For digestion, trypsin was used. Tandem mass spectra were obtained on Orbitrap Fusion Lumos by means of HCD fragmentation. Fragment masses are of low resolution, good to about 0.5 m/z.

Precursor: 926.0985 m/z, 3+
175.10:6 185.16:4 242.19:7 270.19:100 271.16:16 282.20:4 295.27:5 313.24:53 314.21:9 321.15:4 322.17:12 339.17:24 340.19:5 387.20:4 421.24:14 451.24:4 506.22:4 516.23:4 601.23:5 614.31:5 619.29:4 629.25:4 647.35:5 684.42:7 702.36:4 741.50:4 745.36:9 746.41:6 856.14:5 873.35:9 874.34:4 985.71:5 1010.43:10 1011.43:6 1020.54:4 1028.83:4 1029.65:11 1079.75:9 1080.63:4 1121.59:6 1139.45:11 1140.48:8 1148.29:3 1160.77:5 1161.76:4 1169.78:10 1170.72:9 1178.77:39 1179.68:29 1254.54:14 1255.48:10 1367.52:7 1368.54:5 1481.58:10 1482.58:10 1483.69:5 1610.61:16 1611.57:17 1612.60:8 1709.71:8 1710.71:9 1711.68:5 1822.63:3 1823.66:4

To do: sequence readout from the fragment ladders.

The 3+ precursor at m/z 926.0985 corresponds to a neutral mass of 2775.274 Da.

y ions in order from the C-terminus, measured from water plus a proton (19.018):
y1 175.10: +156.08 = R
y2 322.17: +147.07 = F
y3 451.24: +129.07 = E
y4 614.31: +163.07 = Y
y5 745.36: +131.05 = M
y6 873.35: +127.99 = K/Q
y7 1010.43: +137.08 = H
y8 1139.45: +129.02 = E
y9 1254.54: +115.09 = D
y10 1367.52: +112.98 = L/I
y11 1481.58: +114.06 = N
y12 1610.61: +129.03 = E
y13 1709.71: +99.10 = V
Interval from the last y ion to the full peptide (MH+): 1066.57 = a stretch that the mass alone does not identify

From a start of one proton (1.007), the b ions read from the N-terminal end:
b2 270.19: +269.18 = a gap that could be L/I + R
b(n) 421.24: +151.05 = a stretch that the mass alone does not identify
b(n) 619.29: +198.05 = a gap that could be P + T, or V + V

Joining the ladders at b 619.29 and y 1709.71: 448.29 = a stretch that the mass alone does not identify

Combined: [269.18][151.05][198.05][448.29]VENLDEH(K/Q)MYEFR. These steps give only the mass of each gap. Any L could be I.

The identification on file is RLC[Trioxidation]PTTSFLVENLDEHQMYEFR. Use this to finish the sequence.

269.18 = RL (calculated 269.185)
151.05 = C[Trioxidation] (calculated 150.994)
198.05 = PT (calculated 198.100)
448.29 = TSFL (calculated 448.232)
Total: 2775.263 Da calculated, 2775.274 Da from the precursor.

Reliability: highly likely, 90%
Peak labels: 175.10 y1; 242.19 a2; 270.19 b2; 322.17 y2; 421.24 b3; 451.24 y3; 601.23 b5-H2O; 614.31 y4; 619.29 b5; 684.42 y10++; 702.36 b6-H2O; 741.50 y11++; 745.36 y5; 746.41 y5 13C; 873.35 y6; 874.34 y6 13C; 985.71 y15++; 1010.43 y7; 1011.43 y7 13C; 1028.83 y16++; 1079.75 y17++; 1139.45 y8; 1140.48 y8 13C; 1169.78 y19-H2O++; 1178.77 y19++; 1254.54 y9; 1255.48 y9 13C; 1367.52 y10; 1368.54 y10 13C; 1481.58 y11; 1482.58 y11 13C; 1610.61 y12; 1611.57 y12 13C; 1709.71 y13; 1710.71 y13 13C